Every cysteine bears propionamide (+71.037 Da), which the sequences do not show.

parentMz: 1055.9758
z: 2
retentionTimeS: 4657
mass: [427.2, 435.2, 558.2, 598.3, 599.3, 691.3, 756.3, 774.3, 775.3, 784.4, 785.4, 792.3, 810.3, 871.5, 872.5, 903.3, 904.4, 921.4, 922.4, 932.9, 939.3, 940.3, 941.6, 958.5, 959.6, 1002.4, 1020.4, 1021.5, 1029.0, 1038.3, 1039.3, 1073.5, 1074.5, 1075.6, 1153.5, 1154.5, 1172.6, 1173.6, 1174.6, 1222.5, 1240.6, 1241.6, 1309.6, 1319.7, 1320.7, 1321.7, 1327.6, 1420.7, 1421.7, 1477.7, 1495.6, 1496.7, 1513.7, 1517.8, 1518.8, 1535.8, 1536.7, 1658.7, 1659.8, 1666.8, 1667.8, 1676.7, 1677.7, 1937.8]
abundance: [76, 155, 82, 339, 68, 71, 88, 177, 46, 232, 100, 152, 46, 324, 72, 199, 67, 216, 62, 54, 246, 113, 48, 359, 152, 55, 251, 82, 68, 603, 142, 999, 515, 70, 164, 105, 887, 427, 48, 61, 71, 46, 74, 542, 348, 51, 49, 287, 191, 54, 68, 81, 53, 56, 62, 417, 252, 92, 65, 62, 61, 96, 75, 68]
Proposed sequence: EVDTMDTFVDSSWYFLR [0.99]
PTMs: none
Elemental formula: C96H135N21O31S
Calculated monoisotopic mass: 2109.9354 Da
Precursor error: +0.8 ppm
Cleavages seen: 11 of 16
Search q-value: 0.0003
Protein match: Leucine--tRNA ligase (leuS, Q182K8)
Location: 477-493
Precursor neutral mass: 2109.937 Da
Fragment assignments: 435.2 (y3), 598.3 (y4), 784.4 (y5), 871.5 (y6), 958.5 (y7), 1073.5 (y8), 1172.6 (y9), 1319.7 (y10), 1420.7 (y11), 1535.8 (y12), 1666.8 (y13), 691.3 (b6), 792.3 (b7), 939.3 (b8), 1038.3 (b9), 1153.5 (b10), 1240.6 (b11), 1327.6 (b12), 1513.7 (b13), 1676.7 (b14), 1517.8 (y12-H2O), 1518.8 (y12-NH3), 932.9 (y15-H2O 2+), 427.2 (b4-H2O), 558.2 (b5-H2O), 774.3 (b7-H2O), 921.4 (b8-H2O), 1020.4 (b9-H2O), 1222.5 (b11-H2O), 1309.6 (b12-H2O), 1495.6 (b13-H2O), 1658.7 (b14-H2O), 599.3 (y4 M+1), 785.4 (y5 M+1), 872.5 (y6 M+1), 922.4 (b8-H2O M+1), 940.3 (b8 M+1), 959.6 (y7 M+1), 1021.5 (b9-H2O M+1), 1039.3 (b9 M+1), 1074.5 (y8 M+1), 1173.6 (y9 M+1), 1241.6 (b11 M+1), 1320.7 (y10 M+1), 1421.7 (y11 M+1), 1536.7 (y12 M+1), 1659.8 (b14-H2O M+1), 1667.8 (y13 M+1), 1677.7 (b14 M+1)

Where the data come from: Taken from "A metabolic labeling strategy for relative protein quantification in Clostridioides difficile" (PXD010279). Origin (species): Clostridioides difficile 630. Conditions of this sample: strain: 630Δerm; material: cells; extract: cytosolic protein fraction; medium: brain heart infusion (BHI) complex medium; time: late exponential phase; internal standard: 15N-labelled cells grown on 15N-CDCM. The enzyme used for digestion was trypsin. Instrument: LTQ Orbitrap Velos, CID. The fragment scans are low resolution (about ±0.5 m/z).